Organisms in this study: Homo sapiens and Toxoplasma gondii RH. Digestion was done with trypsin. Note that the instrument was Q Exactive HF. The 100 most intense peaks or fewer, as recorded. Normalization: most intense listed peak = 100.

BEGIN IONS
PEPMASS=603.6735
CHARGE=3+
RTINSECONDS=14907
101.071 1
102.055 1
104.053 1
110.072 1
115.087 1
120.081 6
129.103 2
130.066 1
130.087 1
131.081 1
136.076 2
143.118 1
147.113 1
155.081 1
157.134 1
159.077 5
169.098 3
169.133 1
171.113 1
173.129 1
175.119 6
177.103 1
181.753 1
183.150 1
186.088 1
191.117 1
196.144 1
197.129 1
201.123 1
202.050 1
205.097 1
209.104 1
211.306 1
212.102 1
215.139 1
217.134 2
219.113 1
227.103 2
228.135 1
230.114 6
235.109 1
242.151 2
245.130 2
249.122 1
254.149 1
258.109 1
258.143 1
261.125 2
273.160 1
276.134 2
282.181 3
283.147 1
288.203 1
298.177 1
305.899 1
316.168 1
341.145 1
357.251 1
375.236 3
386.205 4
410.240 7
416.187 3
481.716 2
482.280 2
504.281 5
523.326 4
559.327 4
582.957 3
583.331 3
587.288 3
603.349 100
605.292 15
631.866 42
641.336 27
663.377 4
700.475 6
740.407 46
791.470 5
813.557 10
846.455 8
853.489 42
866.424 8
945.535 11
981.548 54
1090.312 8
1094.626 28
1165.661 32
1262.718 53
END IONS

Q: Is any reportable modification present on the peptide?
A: No, there is none to report.

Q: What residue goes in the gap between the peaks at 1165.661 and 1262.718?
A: The two peaks differ by 97.057; this matches proline (P), residue mass 97.053.

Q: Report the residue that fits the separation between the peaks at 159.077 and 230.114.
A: Gap 71.037: alanine (A), residue mass 71.037.

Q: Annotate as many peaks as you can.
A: 101.071 is imm(Q), 102.055 is imm(E), 110.072 is imm(H), 120.081 is imm(F), 131.081 is a2, 143.118 is internal GL-CO, 159.077 is b2, 169.098 is internal PA, 171.113 is internal GL, 173.129 is internal SL-CO, 175.119 is y1, 177.103 is internal FG-CO, 191.117 is internal AF-CO, 201.123 is internal SL, 205.097 is internal FG, 212.102 is b3-H2O, 219.113 is internal AF, 230.114 is b3, 242.151 is internal LQ, 276.134 is internal GAF, 282.181 is internal LPA, 288.203 is y2, 375.236 is y3, 410.240 is internal PALQ, 416.187 is b5-H2O, 482.280 is y8-H2O++, 504.281 is y4, 523.326 is internal PALQI, 583.331 is y10++, 631.866 is y11++, 641.336 is y5, 740.407 is y6, 853.489 is y7, 981.548 is y8, 1094.626 is y9, 1165.661 is y10, 1262.718 is y11

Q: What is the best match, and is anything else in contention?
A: TGAFGLPALQIVHESLR
P(correct): 99%
Alternative assignments: nothing close

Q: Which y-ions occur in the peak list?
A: y1, y2, y3, y4, y5, y6, y7, y8, y9, y10 and y11.

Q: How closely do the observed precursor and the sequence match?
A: Referenced to the computed m/z of 603.6721, the error is +2.3 ppm.

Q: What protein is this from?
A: DEAD box protein 1 (BN1205_040745, A0A125YJL1, Toxoplasma gondii), residues 53 to 69.

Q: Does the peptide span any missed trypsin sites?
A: It has none.